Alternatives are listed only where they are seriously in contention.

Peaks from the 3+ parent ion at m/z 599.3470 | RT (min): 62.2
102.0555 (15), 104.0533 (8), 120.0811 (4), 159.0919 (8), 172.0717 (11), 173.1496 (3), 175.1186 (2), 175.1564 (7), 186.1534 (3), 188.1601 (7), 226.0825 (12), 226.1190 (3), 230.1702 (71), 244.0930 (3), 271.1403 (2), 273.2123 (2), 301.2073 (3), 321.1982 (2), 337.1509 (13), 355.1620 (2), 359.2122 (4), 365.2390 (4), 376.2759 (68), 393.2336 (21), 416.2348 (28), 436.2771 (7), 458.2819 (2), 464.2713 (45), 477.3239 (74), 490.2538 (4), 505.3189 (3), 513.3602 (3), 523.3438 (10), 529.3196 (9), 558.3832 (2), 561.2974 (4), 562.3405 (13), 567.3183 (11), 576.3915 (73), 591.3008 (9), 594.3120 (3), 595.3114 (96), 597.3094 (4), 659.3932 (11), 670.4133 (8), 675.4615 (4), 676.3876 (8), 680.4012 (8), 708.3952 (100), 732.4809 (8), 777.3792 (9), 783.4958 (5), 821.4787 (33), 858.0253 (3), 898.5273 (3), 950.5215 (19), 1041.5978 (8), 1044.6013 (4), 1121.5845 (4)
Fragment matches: [(376.28, "y_1"), (477.32, "y_2"), (576.39, "y_3"), (675.46, "y_4"), (732.48, "y_5"), (393.23, "b_1"), (464.27, "b_2"), (595.31, "b_3"), (708.40, "b_4"), (821.48, "b_5"), (950.52, "b_6"), (1121.58, "b_8"), (558.38, "y_3-H2O"), (365.24, "a_1"), (436.28, "a_2"), (567.32, "a_3"), (680.40, "a_4"), (898.53, "parent²⁺"), (172.07, "int NG"), (226.08, "int EN-H2O"), (244.09, "int EN"), (271.14, "int NGV"), (102.06, "imm E"), (104.05, "imm M"), (230.17, "cleaved tag")]
First choice: [TMT6plex]-YAMLIENGVVTK[TMT6plex] (confidence 0.99)
Modifications: a TMT 6/10/11-plex tag on the N-terminus and a TMT 6/10/11-plex tag on K12 | Molecular formula: C76[13C]8H140N16[15N]2O22S | Precursor mass error: -7.1 ppm | Source protein: Peroxiredoxin-5 (prdx5, Q502C8) | Position in protein: 129-140 | Order taken from the database: none
Apparently also in the isolation window: [TMT6plex]-EMTWMEVPGEK[TMT6plex], 3+, precursor 598.97. Ions: b_2 490.25, y_2 505.32, y_3 562.34, b_3 591.30, y_4 659.39, b_4 777.38

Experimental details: In terms of species, the sample is from Danio rerio. Zebrafish were exposed for 21 days to the aromatase inhibitor fadrozole at 0, 0.1, 1 and 10 µg/L in a fish short-term reproduction assay to link aromatase inhibition with reproductive effects. Liver and gonad proteomes of each sex were quantified by TMT-6plex, with the dose groups and replicates pooled into one multiplexed run per tissue. Sample conditions: material: testis; time: 21 days exposure. Protease for the digest: trypsin. Mass spectrometer used: Q Exactive.